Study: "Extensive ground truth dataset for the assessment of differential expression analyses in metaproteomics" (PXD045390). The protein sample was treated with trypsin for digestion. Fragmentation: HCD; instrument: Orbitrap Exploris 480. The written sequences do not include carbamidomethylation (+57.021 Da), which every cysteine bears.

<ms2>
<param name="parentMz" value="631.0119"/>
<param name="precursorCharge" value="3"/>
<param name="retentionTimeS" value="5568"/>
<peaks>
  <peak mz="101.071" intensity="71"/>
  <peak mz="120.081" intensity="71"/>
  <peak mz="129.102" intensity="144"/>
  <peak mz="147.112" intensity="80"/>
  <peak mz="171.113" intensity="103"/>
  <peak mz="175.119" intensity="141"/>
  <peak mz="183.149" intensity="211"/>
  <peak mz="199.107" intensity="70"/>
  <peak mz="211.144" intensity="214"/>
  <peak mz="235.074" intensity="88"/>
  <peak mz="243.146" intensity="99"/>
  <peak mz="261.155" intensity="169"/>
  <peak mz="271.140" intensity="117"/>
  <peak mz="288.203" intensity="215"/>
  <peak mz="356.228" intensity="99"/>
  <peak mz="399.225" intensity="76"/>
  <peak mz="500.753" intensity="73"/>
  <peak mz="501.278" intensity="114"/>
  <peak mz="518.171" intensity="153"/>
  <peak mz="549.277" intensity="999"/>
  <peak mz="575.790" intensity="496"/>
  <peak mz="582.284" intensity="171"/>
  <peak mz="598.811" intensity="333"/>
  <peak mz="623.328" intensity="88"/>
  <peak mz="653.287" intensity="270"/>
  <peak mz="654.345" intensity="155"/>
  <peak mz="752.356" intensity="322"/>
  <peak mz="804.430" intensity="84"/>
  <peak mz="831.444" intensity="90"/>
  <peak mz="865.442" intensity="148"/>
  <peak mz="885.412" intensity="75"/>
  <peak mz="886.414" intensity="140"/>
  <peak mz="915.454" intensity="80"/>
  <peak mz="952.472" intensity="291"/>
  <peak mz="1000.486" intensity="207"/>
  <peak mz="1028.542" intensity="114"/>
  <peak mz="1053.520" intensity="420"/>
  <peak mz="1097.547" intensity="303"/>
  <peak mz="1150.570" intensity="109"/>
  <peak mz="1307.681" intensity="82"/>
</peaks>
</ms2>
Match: IGGGVSLPLPPQFSHSAAR, probability 90%
Theoretical neutral mass: 1890.0112 Da | Share of listed intensity explained: 34% | Bonds covered: 5 of 18 | Organism: Rhizobium johnstonii | Neutral mass: 1890.014 Da | Stretches of unproven order: I1-G2, G3-L7, P8-L9, P11-A18
Fragment ions:
- y1 +R, 175.119
- y9, 1000.486
- y9++, 500.753
- y10 +P, 1097.547
- y10++, 549.277
- y12 +PL, 1307.681
- y12++, 654.345
- b2 +IG, 171.113
- y8-NH3, 886.414
- internal-GGGV, 271.140
- imm(Q), 101.071
- imm(F), 120.081